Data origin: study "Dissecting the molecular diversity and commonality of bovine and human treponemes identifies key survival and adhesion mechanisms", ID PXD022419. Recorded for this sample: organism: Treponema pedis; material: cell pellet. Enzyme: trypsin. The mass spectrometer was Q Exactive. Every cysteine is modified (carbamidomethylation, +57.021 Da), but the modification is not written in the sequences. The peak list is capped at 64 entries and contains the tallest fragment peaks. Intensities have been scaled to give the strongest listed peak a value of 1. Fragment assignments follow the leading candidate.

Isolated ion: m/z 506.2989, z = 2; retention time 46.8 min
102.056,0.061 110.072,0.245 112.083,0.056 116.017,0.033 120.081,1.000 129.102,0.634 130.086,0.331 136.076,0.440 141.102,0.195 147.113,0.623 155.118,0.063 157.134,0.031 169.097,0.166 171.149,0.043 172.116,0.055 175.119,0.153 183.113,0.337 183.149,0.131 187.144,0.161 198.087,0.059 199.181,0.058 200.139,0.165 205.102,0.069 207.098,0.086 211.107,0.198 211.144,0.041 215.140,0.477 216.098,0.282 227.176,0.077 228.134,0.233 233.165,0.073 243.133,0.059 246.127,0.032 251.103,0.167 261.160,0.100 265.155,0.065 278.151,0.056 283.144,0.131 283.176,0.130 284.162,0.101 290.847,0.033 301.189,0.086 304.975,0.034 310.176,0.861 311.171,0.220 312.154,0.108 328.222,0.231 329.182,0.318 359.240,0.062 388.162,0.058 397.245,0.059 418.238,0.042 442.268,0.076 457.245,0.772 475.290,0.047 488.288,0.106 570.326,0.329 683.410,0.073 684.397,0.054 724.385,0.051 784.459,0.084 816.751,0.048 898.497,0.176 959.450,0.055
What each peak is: y(1)+ +K = 147.11, y(2)+ +Y = 310.18, y(3)+ +F = 457.25, y(4)+ +I = 570.33, y(5)+ +L = 683.41, y(6)+ +T = 784.46, y(7)+ +N = 898.50, b(2)+ +IN = 228.13, b(3)+ +T = 329.18, b(4)+ +L = 442.27, y(1)-H2O+ = 129.10, y(1)-NH3+ = 130.09, b(2)-NH3+ = 211.11, b(3)-H2O+ = 311.17, b(3)-NH3+ = 312.15, a(2)+ = 200.14, a(3)+ = 301.19, int TL-CO = 187.14, int NT-H2O = 198.09, int LI-CO = 199.18, int TL = 215.14, int NT = 216.10, int LI = 227.18, int IF-CO = 233.17, int IF = 261.16, int TLI = 328.22, int TLIF = 475.29, imm(F) = 120.08, imm(Y) = 136.08
Top hit: INTLIFYK
Probability: 0.99
Modifications: none | Elemental formula: C50H78N10O12 | Precursor mass error: +3.1 ppm | Intensity explained: 73% | Bond coverage: 7 of 7 | Source protein: Uncharacterized protein (HMPREF9195_01043, A0AA87NRL4) | Residues: 27-34 | Measured neutral mass: 1010.583 Da | Order taken from the database: none